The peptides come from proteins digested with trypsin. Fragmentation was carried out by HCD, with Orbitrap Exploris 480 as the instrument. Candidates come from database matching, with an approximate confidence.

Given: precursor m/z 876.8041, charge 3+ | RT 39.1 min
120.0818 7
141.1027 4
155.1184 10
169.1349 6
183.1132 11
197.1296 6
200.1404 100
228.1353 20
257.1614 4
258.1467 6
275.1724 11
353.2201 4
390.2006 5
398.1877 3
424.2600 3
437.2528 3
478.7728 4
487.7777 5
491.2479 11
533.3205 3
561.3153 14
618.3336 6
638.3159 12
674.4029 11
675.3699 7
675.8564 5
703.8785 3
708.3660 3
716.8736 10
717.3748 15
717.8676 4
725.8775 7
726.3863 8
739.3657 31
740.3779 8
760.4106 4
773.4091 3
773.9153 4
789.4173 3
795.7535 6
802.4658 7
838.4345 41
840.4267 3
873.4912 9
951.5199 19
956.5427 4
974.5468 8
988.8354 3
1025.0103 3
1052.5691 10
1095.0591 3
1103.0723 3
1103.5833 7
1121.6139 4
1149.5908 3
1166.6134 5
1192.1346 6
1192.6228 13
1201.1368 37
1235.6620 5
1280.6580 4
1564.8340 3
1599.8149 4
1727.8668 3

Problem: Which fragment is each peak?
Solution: y2+ +QK = 275.1724 | y3+ +D = 390.2006 | y4+ +T = 491.2479 | y5+ +F = 638.3159 | y6+ +T = 739.3657 | y7+ +V = 838.4345 | y8+ +I = 951.5199 | y9+ +T = 1052.5691 | y10+ +N = 1166.6134 | y11+ +N = 1280.6580 | y14+ +ATF = 1599.8149 | y15+ +Q = 1727.8668 | y20++ = 1103.0723 | y22++ +PV = 1201.1368 | b2+ +NI = 228.1353 | b4+ +PV = 424.2600 | y2-H2O+ = 257.1614 | y2-NH3+ = 258.1467 | y10-NH3+ = 1149.5908 | y22-H2O++ = 1192.1346 | y22-NH3++ = 1192.6228 | a2+ = 200.1404 | internal PV-CO = 169.1349 | internal PV = 197.1296 | internal PVGV = 353.2201 | internal PVGVAH = 561.3153 | Imm-F = 120.0818 | y20++ M+1 = 1103.5833

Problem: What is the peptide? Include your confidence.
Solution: NIPVGVAHIQATFNNTIVTFTDQK
Certainty: confident

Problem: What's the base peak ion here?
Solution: m/z 200.1404 is labelled a2+, which refers to the first 2 residues (NI), charge 1+, minus CO.

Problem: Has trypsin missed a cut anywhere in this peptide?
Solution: The peptide contains none.

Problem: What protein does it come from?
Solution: Small ribosomal subunit protein uS11 (rpsK, A0A4P6I3G5, Solidesulfovibrio carbinolicus), residues 14 to 37.